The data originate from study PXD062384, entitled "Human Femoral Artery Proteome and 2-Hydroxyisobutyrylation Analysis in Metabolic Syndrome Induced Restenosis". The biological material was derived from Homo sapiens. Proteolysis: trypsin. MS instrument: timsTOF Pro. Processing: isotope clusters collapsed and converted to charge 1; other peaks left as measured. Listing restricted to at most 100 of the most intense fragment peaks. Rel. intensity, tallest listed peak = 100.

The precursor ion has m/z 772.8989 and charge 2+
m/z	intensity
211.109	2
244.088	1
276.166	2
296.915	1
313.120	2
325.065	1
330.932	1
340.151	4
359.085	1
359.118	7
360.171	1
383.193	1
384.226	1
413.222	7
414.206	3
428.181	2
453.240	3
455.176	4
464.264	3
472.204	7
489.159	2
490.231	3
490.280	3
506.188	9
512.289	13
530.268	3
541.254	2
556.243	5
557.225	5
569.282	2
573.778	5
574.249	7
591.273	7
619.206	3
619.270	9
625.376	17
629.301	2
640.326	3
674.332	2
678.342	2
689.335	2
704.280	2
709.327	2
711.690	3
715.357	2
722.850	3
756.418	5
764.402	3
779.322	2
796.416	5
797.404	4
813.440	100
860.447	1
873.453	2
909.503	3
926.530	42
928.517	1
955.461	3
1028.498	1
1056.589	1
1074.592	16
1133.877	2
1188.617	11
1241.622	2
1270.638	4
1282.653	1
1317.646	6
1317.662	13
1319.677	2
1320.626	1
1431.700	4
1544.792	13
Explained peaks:
276.166 → y2
413.222 → y3
512.289 → y4
625.376 → y5
756.418 → y6
813.440 → y7
926.530 → y8
1188.617 → y10
1317.662 → y11
1431.700 → y12
472.204 → b4
619.270 → b5
796.416 → y7-NH3
909.503 → y8-NH3
211.109 → b2-NH3
340.151 → b3-NH3
455.176 → b4-NH3
591.273 → a5
1544.792 → precursor
359.118 → int. NED
506.188 → int. NEDF
Possible peptides:
1. LNEDFLGMLVHTR (prob. 0.99)
Modifications: none; Chemical formula: C68H109N19O20S; Monoisotopic mass: 1543.7817 Da; Precursor mass error: +1.0 ppm; Intensity explained: 67%; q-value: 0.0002; Protein's organism: Homo sapiens; Residues whose order the peaks leave open: T12-R13